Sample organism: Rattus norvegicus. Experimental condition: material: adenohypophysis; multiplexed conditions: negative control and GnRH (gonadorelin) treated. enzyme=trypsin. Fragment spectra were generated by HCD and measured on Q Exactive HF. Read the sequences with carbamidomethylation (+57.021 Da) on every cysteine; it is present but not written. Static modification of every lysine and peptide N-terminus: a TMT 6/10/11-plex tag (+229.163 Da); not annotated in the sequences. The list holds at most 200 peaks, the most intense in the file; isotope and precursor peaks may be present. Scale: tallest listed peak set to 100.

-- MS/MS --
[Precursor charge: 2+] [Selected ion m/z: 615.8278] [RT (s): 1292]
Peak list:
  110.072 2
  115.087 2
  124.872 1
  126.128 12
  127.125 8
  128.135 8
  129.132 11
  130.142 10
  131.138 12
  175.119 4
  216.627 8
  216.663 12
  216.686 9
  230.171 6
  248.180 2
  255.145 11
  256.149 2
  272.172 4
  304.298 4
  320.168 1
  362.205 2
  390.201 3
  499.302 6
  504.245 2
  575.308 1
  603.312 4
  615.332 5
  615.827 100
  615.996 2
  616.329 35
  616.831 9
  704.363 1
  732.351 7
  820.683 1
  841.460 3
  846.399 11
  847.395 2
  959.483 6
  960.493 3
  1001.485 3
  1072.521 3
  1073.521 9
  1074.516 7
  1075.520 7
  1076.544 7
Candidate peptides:
#1 CNVENLPR (0.99)
Protein match: Golgi apparatus protein 1 (Glg1, Q62638) | Organism: Rattus norvegicus | Observed mass: 1229.641 Da
Fragment annotation: 126.128 reporter, 127.125 reporter, 128.135 reporter, 129.132 reporter, 130.142 reporter, 131.138 reporter, 175.119 y1, 230.171 cleaved tag, 255.145 y2-17, 256.149 y2-17 iso1, 272.172 y2, 362.205 a1, 390.201 b1, 499.302 y4, 504.245 b2, 603.312 b3, 615.827 precursor(2+), 616.329 precursor(2+) iso1, 616.831 precursor(2+) iso2, 704.363 a4, 732.351 b4, 841.460 y7, 846.399 b5, 847.395 b5 iso1, 959.483 b6, 960.493 b6 iso1